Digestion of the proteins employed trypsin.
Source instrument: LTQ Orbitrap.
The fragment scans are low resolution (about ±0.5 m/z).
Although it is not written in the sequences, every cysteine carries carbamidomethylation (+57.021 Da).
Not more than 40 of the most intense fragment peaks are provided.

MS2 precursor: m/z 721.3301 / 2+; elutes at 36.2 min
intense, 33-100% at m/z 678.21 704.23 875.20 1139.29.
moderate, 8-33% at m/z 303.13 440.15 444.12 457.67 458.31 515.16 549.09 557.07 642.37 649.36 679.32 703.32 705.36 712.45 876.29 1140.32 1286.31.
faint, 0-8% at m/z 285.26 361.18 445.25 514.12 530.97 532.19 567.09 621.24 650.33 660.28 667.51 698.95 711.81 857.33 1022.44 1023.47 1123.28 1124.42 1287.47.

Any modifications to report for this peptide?
The answer is yes: a heavy SILAC label on K8.

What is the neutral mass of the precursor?
With 1.00728 as the proton mass, (m/z − 1.00728) × 2 = 1440.646 Da.

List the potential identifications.
TGCTFPEK[Label:13C(6)]PDFH
Reliability: 99%

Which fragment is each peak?
303.13 y2+
515.16 y4+
649.36 y5+
875.20 y7+
1022.44 y8+
1123.28 y9+
642.37 y10++
567.09 b5+
1139.29 b10+
1286.31 b11+
857.33 y7-H2O+
549.09 b5-H2O+
712.45 parent-H2O++
650.33 y5+ isotope
876.29 y7+ isotope
1023.47 y8+ isotope
1124.42 y9+ isotope
1140.32 b10+ isotope
1287.47 b11+ isotope

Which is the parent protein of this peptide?
Adenosine kinase (Adk, P55264), residues 350 to 361.

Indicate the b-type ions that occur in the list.
b5, b10 and b11.

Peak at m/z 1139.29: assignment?
The ion b10+ accounts for m/z 1139.29: the first 10 residues (TGCTFPEKPD), charge 1+.